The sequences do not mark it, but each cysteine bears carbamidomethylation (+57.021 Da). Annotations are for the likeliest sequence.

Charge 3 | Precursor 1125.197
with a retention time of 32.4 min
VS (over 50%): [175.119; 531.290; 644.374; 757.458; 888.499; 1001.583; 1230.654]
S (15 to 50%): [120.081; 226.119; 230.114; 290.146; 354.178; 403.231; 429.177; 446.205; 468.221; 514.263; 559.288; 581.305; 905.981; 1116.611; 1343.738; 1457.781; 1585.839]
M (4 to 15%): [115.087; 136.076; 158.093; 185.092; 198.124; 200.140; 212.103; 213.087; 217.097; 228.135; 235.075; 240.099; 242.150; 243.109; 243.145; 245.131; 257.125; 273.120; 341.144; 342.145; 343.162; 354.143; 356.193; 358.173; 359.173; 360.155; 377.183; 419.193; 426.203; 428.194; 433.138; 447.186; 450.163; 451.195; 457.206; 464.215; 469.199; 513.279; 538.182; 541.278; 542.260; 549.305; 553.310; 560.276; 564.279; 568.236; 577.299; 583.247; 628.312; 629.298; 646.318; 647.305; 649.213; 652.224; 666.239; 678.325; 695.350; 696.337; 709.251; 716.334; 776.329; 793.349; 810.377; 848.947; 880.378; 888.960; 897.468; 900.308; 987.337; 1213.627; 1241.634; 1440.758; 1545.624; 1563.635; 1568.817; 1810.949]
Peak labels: 120.08 imm(F) | 136.08 imm(Y) | 158.09 y1-NH3 | 175.12 y1 | 198.12 int(PQ-CO) | 200.14 int(NL-CO) | 212.10 b2-H2O | 213.09 b2-NH3 | 226.12 int(PQ) | 228.14 int(NL) | 230.11 b2 | 235.08 int(SM[Oxidation]) | 242.15 int(LQ) | 243.11 int(QN) | 245.13 int(LM) | 257.13 int(QQ) | 273.12 y2-NH3 | 290.15 y2 | 341.14 int(DPQ) | 343.16 int(LND) | 354.18 int(PQQ) | 356.19 int(QNL) | 359.17 b3-H2O | 360.16 b3-NH3 | 377.18 b3 | 403.23 y3 | 446.21 b4-H2O | 447.19 b4-NH3 | 450.16 int(NGYD) | 457.21 int(NLND) | 464.22 b4 | 468.22 int(PQQN) | 513.28 y4-H2O | 514.26 y4-NH3 | 531.29 y4 | 549.31 a5 | 559.29 b5-H2O | 560.28 b5-NH3 | 577.30 b5 | 581.31 int(PQQNL) | 644.37 y5 | 646.32 b6-H2O | 647.31 b6-NH3 | 695.35 int(PQQNLN) | 757.46 y6 | 848.95 y14-NH3++ | 888.50 y7 | 897.47 y15-NH3++ | 905.98 y15++ | 1001.58 y8 | 1116.61 y9 | 1213.63 y10-NH3 | 1230.65 y10 | 1343.74 y11 | 1440.76 y12-NH3 | 1457.78 y12 | 1545.62 b14-H2O | 1563.64 b14 | 1568.82 y13-NH3 | 1585.84 y13 | 1810.95 y15
Top hit: QTFSISSM[Oxidation]SENGYDPQQNLNDLMLLQLDR
Confidence: very high, 99%
Theoretical neutral mass: 3372.5602 Da | Share of listed intensity explained: 81% | From protein: Azurocidin (AZU1, P20160) | Position in protein: 95-123 | Protein's organism: Homo sapiens

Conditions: The biological material was derived from Homo sapiens. The sample: material: sputum. Proteolysis: trypsin. The measurements were made on Q Exactive HF.